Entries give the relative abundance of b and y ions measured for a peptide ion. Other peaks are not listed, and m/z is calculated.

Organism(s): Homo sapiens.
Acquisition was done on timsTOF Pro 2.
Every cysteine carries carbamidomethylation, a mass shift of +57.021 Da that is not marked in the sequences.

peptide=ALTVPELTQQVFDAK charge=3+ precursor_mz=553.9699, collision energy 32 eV
<pre>
218.150; 23 y2
286.176; 28 b3
333.177; 19 y3
385.245; 36 b4
468.743; 26 y8++
480.245; 50 y4
482.297; 16 b5
525.285; 9 y9++
579.314; 68 y5
589.806; 31 y10++
611.340; 14 b6
638.333; 92 y11++
687.867; 30 y12++
707.372; 100 y6
724.424; 18 b7
825.472; 10 b8
835.431; 67 y7
936.479; 43 y8
953.530; 14 b9
1049.563; 29 y9
1081.589; 13 b10
1178.605; 29 y10
1275.658; 11 y11
</pre>

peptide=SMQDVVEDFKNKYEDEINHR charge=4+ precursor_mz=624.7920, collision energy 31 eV
<pre>
219.080; 33 b2
334.677; 44 y5++
347.138; 66 b3
392.191; 55 y6++
426.221; 56 y3
462.165; 14 b4
538.244; 30 y8++
539.305; 32 y4
561.234; 15 b5
590.271; 27 b10++
602.291; 41 y9++
647.293; 36 b11++
659.313; 41 y10++
660.302; 38 b6
668.347; 59 y5
711.340; 65 b12++
723.360; 78 y11++
783.374; 83 y6
796.894; 64 y12++
854.408; 80 y13++
904.372; 41 b8
912.417; 21 y7
918.929; 100 y14++
968.463; 98 y15++
1017.998; 64 y16++
1035.970; 23 b17++
1075.480; 36 y8
1075.511; 45 y17++
1139.540; 28 y18++
1203.575; 35 y9
1317.618; 11 y10
</pre>

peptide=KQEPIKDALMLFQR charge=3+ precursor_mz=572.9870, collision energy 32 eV
<pre>
303.178; 42 y2
386.203; 42 b3
420.235; 71 b7++
450.246; 29 y3
455.753; 11 b8++
561.310; 42 y9++
563.330; 39 y4
596.340; 45 b5
666.379; 53 y11++
694.370; 100 y5
724.435; 31 b6
730.900; 48 y12++
794.929; 84 y13++
807.455; 22 y6
839.462; 18 b7
878.492; 49 y7
993.519; 34 y8
1023.583; 34 b9
1121.614; 12 y9
</pre>

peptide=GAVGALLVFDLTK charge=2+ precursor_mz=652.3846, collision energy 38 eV
<pre>
228.134; 41 b3
248.160; 27 y2
285.156; 24 b4
356.193; 37 b5
361.245; 21 y3
469.277; 30 b6
476.271; 78 y4
582.361; 24 b7
623.340; 100 y5
681.429; 39 b8
722.408; 64 y6
835.492; 46 y7
948.576; 68 y8
1019.614; 33 y9
1076.635; 67 y10
1175.703; 27 y11
</pre>

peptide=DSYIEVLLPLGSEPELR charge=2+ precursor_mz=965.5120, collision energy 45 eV
<pre>
366.130; 26 b3
479.214; 36 b4
514.298; 56 y4
608.256; 73 b5
707.325; 86 b6
730.373; 41 y6
787.394; 21 y7
820.409; 87 b7
900.479; 26 y8
933.493; 37 b8
997.531; 100 y9
1110.615; 7 y10
1223.699; 47 y11
1322.768; 11 y12
1451.810; 20 y13
</pre>

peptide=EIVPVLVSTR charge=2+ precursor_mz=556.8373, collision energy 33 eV
<pre>
243.134; 24 b2
363.199; 20 y3
462.267; 13 y4
575.351; 28 y5
674.420; 6 y6
771.472; 100 y7
870.541; 25 y8
</pre>

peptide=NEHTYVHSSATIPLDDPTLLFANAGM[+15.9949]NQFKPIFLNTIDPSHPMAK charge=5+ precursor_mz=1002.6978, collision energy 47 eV
<pre>
349.190; 48 y3
384.197; 61 y7++
441.199; 45 b7++
446.243; 57 y4
528.231; 57 b9++
548.776; 100 y10++
563.749; 79 b10++
583.302; 60 y5
614.273; 44 b11++
645.263; 26 b5
662.340; 27 y12++
670.815; 57 b12++
719.341; 67 b13++
744.331; 30 b6
767.387; 41 y7
775.884; 36 b14++
792.416; 53 y14++
840.943; 45 y15++
882.414; 57 y8
890.910; 80 b16++
968.422; 50 b8
989.961; 31 b18++
995.498; 50 y9
1046.503; 66 b19++
1096.546; 25 y10
1099.575; 58 y19++
1103.045; 38 b20++
1126.491; 42 b10
1201.603; 50 y21++
1210.589; 48 y11
1237.122; 55 y22++
1294.143; 38 y23++
1340.623; 35 b12
1403.196; 50 y25++
1459.738; 28 y26++
1470.741; 13 y13
</pre>

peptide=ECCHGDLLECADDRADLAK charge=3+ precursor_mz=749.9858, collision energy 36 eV
<pre>
290.081; 28 b2
331.234; 28 y3
337.203; 47 y6++
394.717; 57 y7++
450.111; 31 b3
452.230; 38 y8++
493.197; 50 b8++
567.764; 43 y10++
587.170; 28 b4
632.285; 36 y11++
673.399; 23 y6
688.827; 42 y12++
730.766; 42 b12++
745.369; 45 y13++
759.219; 59 b6
788.426; 11 y7
802.883; 36 y14++
831.394; 100 y15++
872.303; 74 b7
899.923; 50 y16++
901.848; 32 b15++
903.453; 36 y8
959.362; 76 b16++
974.490; 32 y9
979.938; 41 y17++
985.387; 33 b8
1015.904; 82 b17++
1051.422; 45 b18++
1059.954; 13 y18++
1114.429; 28 b9
1134.521; 27 y10
1263.563; 24 y11
1345.497; 24 b11
1376.647; 13 y12
</pre>

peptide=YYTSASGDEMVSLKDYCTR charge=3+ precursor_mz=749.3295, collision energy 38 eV
<pre>
300.134; 29 y4++
327.134; 24 b2
428.182; 21 b3
436.197; 23 y3
521.753; 27 y8++
571.287; 37 y9++
599.261; 31 y4
636.807; 24 y10++
673.283; 18 b6
701.329; 34 y11++
714.288; 43 y5
730.304; 20 b7
758.842; 31 y12++
787.353; 33 y13++
830.869; 29 y14++
842.383; 42 y6
866.387; 51 y15++
909.904; 97 y16++
955.467; 20 y7
960.427; 100 y17++
1041.959; 18 y18++
1042.499; 29 y8
1141.567; 19 y9
1272.608; 17 y10
</pre>

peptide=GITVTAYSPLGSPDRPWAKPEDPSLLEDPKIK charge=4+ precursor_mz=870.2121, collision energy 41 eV
<pre>
371.229; 53 b4
472.277; 86 b5
485.345; 76 y4
543.314; 75 b6
570.337; 100 y10++
600.372; 95 y5
706.377; 42 b7
729.414; 49 y6
740.898; 66 y13++
758.394; 63 b15++
793.409; 100 b8
804.946; 68 y14++
842.498; 43 y7
933.504; 57 y16++
1003.546; 82 b10
1042.614; 63 y9
1139.667; 53 y10
1166.121; 93 y20++
1209.637; 47 y21++
1262.129; 33 b24++
1375.213; 45 b26++
1386.732; 40 y25++
</pre>

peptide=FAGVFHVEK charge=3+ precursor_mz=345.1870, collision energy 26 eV
<pre>
276.134; 31 b3
276.155; 49 y2
330.179; 39 y5++
375.203; 31 b4
375.224; 47 y3
512.283; 35 y4
659.330; 52 b6
659.351; 100 y5
758.398; 32 b7
758.420; 32 y6
815.441; 23 y7
</pre>

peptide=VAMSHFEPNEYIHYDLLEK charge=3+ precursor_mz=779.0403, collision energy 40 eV
<pre>
389.185; 47 b4
389.239; 44 y3
450.208; 63 b8++
459.240; 100 y7++
502.324; 19 y4
507.229; 46 b9++
515.782; 44 y8++
526.244; 11 b5
571.750; 53 b10++
597.314; 48 y9++
617.350; 73 y5
661.835; 37 y10++
673.313; 33 b6
718.856; 43 y11++
767.383; 48 y12++
778.354; 33 b13++
780.414; 52 y6
802.355; 44 b7
831.904; 11 y13++
899.408; 4 b8
905.438; 62 y14++
917.399; 43 b15++
917.473; 78 y7
973.941; 39 b16++
973.968; 31 y15++
1013.451; 27 b9
1030.483; 27 b17++
1030.557; 32 y8
1083.004; 17 y17++
1095.004; 24 b18++
1118.523; 38 y18++
1142.494; 19 b10
1193.620; 33 y9
1322.663; 26 y10
1418.641; 10 b12
1533.758; 14 y12
</pre>

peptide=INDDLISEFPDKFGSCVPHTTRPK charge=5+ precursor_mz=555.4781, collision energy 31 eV
<pre>
370.214; 84 y6++
458.188; 29 b4
571.272; 57 b5
602.362; 61 y5
620.317; 64 y11++
684.356; 46 b6
693.851; 100 y12++
694.341; 63 b12++
739.421; 64 y6
796.386; 38 b14++
836.474; 24 y7
863.938; 58 y15++
1182.605; 52 y10
</pre>